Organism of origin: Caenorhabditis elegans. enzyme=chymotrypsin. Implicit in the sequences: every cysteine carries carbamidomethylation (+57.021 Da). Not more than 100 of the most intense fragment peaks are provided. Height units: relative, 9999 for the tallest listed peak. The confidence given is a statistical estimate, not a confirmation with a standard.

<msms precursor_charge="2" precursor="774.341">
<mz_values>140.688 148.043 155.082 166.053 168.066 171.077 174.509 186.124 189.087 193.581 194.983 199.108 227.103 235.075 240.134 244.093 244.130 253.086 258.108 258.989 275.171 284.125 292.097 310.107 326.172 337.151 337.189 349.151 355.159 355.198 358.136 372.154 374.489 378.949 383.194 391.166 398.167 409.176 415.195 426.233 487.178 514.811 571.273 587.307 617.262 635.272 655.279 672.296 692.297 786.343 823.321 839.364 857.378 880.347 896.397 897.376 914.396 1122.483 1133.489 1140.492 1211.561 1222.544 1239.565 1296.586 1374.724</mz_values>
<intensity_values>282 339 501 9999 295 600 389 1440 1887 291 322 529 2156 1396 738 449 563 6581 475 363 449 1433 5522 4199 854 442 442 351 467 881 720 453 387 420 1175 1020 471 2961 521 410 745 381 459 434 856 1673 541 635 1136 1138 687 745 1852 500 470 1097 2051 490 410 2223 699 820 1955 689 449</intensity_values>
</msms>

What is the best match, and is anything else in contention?
* GKNNQENAGPEVGSM[+15.9949], very strong, 99%

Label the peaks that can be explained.
mz,ion
166.053,y1
253.086,y2
292.097,y3-H2O
310.107,y3
409.176,y4
227.103,internal-PE
189.087,y2-CH4SO
635.272,y6
186.124,b2
284.125,internal-GPE
235.075,y2-H2O
383.194,internal-GPEV
692.297,y7
391.166,y4-H2O
617.262,y6-H2O
326.172,internal-PEV
839.364,b8-NH3
244.130,internal-VGS
199.108,internal-PE-CO
155.082,internal-GP
1122.483,b11-NH3
258.108,internal-QE
355.159,internal-AGPE
571.273,y6-CH4SO
372.154,internal-NQE
244.093,internal-EN
148.043,y1-H2O

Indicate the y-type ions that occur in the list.
y1, y2, y3, y4, y6 and y7.

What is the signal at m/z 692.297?
The peak at m/z 692.297 is assigned to y7, which represents the last 7 residues (GPEVGSM), charge 1+.